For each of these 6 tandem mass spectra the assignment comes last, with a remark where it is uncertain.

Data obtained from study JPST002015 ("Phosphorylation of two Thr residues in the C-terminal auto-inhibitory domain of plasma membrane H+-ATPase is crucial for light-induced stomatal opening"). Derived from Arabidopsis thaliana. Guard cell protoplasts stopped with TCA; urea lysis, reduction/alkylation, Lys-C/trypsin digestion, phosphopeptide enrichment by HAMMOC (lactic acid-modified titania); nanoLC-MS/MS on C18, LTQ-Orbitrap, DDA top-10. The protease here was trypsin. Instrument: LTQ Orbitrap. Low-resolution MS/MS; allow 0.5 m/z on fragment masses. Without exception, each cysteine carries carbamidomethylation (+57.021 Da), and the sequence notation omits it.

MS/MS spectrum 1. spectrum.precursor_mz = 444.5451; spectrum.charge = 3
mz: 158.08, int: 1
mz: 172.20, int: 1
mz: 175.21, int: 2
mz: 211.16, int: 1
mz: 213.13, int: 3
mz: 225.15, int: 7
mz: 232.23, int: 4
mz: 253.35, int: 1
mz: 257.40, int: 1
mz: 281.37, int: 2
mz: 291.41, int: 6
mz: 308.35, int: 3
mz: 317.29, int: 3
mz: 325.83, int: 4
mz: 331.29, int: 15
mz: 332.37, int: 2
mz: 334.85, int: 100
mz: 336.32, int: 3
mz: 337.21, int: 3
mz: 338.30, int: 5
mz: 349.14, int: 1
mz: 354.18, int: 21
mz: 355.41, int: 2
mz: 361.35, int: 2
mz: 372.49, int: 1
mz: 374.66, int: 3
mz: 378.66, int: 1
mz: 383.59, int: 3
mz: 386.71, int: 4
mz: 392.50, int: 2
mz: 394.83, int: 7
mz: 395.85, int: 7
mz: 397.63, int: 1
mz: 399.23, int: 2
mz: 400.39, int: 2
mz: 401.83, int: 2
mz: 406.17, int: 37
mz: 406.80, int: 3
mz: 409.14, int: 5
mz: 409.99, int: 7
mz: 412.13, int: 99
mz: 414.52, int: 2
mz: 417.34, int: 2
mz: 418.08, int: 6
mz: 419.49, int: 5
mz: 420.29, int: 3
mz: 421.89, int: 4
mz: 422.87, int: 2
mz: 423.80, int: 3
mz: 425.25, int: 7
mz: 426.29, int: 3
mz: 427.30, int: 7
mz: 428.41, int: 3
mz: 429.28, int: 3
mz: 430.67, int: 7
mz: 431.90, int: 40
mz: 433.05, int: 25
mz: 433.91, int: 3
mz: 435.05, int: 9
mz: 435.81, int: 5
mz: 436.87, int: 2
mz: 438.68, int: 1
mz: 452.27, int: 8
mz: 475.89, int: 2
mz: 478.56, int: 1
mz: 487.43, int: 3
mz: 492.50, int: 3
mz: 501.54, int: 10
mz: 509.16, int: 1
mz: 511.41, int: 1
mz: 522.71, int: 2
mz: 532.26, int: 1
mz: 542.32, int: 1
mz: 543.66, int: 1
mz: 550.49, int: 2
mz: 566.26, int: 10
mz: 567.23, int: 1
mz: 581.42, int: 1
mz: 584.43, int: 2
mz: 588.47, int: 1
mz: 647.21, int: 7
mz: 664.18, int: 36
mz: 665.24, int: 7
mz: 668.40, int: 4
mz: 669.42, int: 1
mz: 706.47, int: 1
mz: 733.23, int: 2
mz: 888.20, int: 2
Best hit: NRT(ph)PDSHLVGR
Probability correct: 75%
Alternative assignments: NRTPDS(ph)HLVGR (25%)
Annotated peaks (top candidate): y1 175.21; y2 232.23; y3 331.29; y6 668.40; b5 664.18; b8 2+ 501.54; y8-H2O 2+ 431.90; b3-NH3 435.05; b5-H3PO4 566.26; y6 2+ or b8 3+ 334.85; b3-H3PO4 or b10-H3PO4 3+ 354.18; prec-H3PO4 3+ 412.13; b5-H3PO4 isotope 567.23; b5 isotope 665.24; y6 isotope 669.42

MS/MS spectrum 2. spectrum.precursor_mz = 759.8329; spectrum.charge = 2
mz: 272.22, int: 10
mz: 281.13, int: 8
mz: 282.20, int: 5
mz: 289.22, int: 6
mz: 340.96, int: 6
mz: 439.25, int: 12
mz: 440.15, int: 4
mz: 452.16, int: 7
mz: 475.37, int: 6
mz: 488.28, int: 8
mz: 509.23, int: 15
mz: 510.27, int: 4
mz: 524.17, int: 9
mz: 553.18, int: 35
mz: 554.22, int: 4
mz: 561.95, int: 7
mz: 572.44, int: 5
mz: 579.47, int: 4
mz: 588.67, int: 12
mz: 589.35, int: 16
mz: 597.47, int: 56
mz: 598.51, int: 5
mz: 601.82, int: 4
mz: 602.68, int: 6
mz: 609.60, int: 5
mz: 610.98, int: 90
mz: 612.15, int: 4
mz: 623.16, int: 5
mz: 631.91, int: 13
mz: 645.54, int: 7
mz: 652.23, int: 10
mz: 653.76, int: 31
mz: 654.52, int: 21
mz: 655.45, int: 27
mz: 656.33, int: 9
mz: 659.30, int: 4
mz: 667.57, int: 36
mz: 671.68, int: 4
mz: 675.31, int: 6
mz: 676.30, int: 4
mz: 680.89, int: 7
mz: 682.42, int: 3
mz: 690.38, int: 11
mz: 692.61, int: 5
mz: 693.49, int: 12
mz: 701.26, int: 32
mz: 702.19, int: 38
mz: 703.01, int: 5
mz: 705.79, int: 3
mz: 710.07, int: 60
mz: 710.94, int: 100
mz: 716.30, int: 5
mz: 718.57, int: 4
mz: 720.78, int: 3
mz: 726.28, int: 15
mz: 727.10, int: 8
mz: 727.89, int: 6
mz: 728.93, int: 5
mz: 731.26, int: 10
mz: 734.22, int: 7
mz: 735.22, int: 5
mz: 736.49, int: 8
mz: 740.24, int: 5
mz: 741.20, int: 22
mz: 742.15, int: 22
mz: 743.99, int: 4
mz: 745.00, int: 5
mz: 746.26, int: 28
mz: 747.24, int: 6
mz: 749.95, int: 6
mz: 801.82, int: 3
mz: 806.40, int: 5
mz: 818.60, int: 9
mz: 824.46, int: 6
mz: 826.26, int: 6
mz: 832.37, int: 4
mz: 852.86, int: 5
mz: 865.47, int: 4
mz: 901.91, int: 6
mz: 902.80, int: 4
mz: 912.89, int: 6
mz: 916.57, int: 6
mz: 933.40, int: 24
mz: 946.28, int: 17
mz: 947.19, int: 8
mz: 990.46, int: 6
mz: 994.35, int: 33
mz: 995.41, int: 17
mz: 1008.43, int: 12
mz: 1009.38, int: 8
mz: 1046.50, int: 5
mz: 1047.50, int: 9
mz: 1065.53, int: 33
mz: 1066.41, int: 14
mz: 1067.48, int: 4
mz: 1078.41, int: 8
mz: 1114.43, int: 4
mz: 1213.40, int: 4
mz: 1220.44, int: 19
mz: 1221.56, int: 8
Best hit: SAFS(ph)LDQTNSVNR
Probability correct: 95%
Annotated peaks: y2 289.22; y4 475.37; y5 589.35; y6 690.38; y7 818.60; y8 933.40; y9 1046.50; b6 701.26; y2-NH3 272.22; y11-H3PO4 2+ 631.91; y12-H3PO4 2+ 667.57; b5-H3PO4 488.28; b7-H3PO4 731.26; b8-H3PO4 832.37; b9-H3PO4 946.28; b10-NH3 1114.43; prec-H3PO4 2+ 710.94; b9-H3PO4 isotope 947.19

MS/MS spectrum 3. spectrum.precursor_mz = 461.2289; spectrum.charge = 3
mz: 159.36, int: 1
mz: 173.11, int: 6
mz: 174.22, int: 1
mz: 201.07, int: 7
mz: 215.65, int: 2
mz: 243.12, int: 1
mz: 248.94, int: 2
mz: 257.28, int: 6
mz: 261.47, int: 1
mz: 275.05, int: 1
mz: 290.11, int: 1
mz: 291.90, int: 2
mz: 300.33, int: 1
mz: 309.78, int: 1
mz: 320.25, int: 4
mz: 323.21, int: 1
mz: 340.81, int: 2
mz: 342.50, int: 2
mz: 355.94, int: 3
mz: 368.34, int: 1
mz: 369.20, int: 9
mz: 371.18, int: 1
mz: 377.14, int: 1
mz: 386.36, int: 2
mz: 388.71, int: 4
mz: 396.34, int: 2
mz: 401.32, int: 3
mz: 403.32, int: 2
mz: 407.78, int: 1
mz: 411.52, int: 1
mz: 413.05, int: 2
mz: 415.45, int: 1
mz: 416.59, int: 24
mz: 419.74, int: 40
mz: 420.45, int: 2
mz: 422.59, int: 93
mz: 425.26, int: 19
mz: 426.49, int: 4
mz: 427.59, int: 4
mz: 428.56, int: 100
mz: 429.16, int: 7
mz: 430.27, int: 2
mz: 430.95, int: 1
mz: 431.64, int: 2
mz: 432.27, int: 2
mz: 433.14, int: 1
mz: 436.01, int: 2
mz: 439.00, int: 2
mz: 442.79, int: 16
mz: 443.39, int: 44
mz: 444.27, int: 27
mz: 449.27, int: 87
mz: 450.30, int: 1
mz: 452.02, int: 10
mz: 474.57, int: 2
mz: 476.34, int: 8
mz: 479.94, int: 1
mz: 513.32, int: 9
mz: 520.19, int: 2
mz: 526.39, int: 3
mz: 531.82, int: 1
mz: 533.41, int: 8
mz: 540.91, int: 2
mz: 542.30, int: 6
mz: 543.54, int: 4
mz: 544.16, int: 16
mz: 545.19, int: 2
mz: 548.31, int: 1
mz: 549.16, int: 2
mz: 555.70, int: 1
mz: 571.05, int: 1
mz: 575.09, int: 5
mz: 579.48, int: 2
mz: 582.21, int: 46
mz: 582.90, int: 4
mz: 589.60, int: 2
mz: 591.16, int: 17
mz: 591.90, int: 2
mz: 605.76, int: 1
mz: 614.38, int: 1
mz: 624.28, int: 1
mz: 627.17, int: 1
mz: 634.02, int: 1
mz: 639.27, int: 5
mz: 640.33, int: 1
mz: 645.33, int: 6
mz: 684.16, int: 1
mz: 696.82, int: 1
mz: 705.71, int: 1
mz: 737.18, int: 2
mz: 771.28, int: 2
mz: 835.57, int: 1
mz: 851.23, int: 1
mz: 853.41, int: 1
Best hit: SLTELTGS(ph)PQLR
Probability correct: 99%
Annotated peaks: y4 513.32; y4 2+ 257.28; y6 2+ 369.20; y7 2+ 419.74; y8 2+ 476.34; y10 2+ 591.16; b2 201.07; b5 544.16; b6 645.33; y5-H3PO4 2+ 291.90; y6-H3PO4 2+ 320.25; y10-H3PO4 2+ 542.30; a2 173.11; y5-H3PO4 or y10-H2O 2+ 582.21; prec-H3PO4 3+ 428.56; b5 isotope 545.19

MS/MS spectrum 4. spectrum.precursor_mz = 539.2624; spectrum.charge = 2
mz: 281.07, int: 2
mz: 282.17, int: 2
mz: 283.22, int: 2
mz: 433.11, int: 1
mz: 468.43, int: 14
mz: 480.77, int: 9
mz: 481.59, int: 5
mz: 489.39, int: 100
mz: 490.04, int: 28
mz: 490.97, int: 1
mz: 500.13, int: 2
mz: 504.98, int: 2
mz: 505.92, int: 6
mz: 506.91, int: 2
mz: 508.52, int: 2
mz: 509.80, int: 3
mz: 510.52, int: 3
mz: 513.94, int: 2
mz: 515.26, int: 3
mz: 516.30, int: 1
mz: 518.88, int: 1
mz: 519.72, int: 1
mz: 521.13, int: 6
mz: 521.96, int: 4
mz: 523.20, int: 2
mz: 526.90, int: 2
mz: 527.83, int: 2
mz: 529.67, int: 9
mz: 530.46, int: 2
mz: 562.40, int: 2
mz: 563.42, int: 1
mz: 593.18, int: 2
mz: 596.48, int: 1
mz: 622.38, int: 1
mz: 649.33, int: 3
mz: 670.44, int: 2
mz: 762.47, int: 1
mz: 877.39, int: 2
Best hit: LSDLSSEGNR
Probability correct: 90%
Annotated peaks: y6 649.33

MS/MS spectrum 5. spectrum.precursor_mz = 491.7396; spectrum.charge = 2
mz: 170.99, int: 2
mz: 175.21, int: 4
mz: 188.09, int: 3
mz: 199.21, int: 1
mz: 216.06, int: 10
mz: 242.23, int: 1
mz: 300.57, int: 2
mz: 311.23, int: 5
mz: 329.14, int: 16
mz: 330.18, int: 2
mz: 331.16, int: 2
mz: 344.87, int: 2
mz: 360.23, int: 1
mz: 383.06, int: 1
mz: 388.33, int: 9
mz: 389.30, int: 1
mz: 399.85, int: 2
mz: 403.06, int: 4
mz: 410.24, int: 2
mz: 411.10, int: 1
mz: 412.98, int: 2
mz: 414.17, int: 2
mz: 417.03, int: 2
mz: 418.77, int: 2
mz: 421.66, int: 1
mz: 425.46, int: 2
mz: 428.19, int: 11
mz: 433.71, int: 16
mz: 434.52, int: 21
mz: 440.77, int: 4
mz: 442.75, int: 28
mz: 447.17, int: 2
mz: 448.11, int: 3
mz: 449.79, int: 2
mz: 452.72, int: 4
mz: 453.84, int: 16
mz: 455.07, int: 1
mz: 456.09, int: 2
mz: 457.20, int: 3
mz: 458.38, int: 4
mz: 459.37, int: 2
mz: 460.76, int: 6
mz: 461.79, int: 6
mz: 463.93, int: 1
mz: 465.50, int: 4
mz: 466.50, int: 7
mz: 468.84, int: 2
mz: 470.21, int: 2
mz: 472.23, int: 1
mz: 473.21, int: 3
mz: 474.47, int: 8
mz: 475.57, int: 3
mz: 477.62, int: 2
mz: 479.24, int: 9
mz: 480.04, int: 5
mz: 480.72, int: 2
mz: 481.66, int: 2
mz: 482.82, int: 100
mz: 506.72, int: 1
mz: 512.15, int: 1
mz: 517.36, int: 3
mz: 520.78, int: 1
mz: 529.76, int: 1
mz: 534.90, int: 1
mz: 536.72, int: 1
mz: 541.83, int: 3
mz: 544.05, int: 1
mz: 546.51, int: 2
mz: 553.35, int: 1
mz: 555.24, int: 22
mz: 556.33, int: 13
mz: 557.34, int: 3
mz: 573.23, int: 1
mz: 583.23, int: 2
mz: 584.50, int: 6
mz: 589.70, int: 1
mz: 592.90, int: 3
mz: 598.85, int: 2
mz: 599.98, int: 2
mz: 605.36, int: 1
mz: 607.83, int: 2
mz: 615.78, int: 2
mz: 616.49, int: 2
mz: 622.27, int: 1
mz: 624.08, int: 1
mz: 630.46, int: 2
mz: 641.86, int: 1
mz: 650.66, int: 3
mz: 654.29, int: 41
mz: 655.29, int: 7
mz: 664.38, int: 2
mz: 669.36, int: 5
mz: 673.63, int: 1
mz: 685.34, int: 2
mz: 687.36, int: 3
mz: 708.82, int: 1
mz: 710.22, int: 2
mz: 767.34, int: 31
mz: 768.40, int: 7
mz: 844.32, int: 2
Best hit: NTLVS(ph)GGVR
Probability correct: 99%
Annotated peaks: y1 175.21; y4 388.33; y5 555.24; y6 654.29; y7 767.34; y8 2+ 434.52; b2 216.06; b3 329.14; b4 428.19; y5-H3PO4 457.20; y7-H3PO4 669.36; b3-H2O 311.23; b4-H2O 410.24; a2 188.09; prec-H3PO4 2+ 442.75; prec-H2O 2+ 482.82; y4 isotope 389.30; y6 isotope 655.29; y7 isotope 768.40

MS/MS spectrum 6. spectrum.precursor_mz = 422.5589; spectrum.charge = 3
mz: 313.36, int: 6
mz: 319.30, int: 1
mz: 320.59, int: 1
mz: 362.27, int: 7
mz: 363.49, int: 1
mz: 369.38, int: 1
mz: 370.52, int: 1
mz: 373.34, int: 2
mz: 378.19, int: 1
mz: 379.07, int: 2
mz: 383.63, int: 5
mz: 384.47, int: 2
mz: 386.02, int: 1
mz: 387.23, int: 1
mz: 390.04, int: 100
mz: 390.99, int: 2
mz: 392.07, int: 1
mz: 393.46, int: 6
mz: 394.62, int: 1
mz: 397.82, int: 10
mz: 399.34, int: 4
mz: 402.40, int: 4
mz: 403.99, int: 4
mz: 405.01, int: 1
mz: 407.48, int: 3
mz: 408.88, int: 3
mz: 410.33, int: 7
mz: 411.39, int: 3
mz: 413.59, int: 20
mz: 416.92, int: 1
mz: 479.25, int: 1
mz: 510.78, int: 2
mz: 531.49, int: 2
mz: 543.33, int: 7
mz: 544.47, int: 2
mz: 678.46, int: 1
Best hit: RVTGEPALS(ph)KK
Probability correct: 80%
Annotated peaks: y6 2+ 362.27; b5 543.33; y6-H3PO4 2+ 313.36; prec-H3PO4 3+ 390.04; b5 isotope 544.47